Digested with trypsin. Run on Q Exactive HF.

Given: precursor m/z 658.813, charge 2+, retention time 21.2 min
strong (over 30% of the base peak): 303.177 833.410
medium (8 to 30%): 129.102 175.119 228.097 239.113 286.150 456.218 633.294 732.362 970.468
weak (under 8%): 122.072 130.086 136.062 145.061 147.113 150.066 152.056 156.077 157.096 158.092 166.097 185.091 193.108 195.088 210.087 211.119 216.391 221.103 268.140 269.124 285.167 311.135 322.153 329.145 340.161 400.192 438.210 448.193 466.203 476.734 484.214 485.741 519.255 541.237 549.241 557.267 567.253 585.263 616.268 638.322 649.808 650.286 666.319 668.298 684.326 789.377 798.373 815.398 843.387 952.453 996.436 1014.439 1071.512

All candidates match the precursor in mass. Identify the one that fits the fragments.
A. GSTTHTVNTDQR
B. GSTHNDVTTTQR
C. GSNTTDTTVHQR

A, which is GSTTHTVNTDQR. Ion types: b and y; matched: 15 for A, 5 for B and 4 for C.

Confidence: confident
Peak annotations: y2 303.177 | y7 833.410 | y6 732.362 | int(TH) 239.113 | y8 970.468 | y1 175.119 | y5 633.294 | y2-NH3 286.150 | a5 456.218 | b3-H2O 228.097 | b6 585.263 | b5 484.214 | b6-H2O 567.253 | b4-H2O 329.145 | y9 1071.512 | y8^2+ 485.741 | y2-H2O 285.167 | b5-H2O 466.203 | y7-H2O 815.398 | y8-H2O 952.453 | y8-H2O^2+ 476.734 | int(TH-H2O) 221.103 | y4 519.255 | b7-H2O 666.319 | int(TH-CO) 211.119 | y1-NH3 158.092 | a6 557.267 | b7 684.326 | int(TTH) 340.161 | b2 145.061 | y5-NH3 616.268 | prec-H2O^2+ 649.808 | b10 1014.439 | int(TTH-H2O) 322.153 | b8 798.373 | b10-H2O 996.436 | y3-H2O 400.192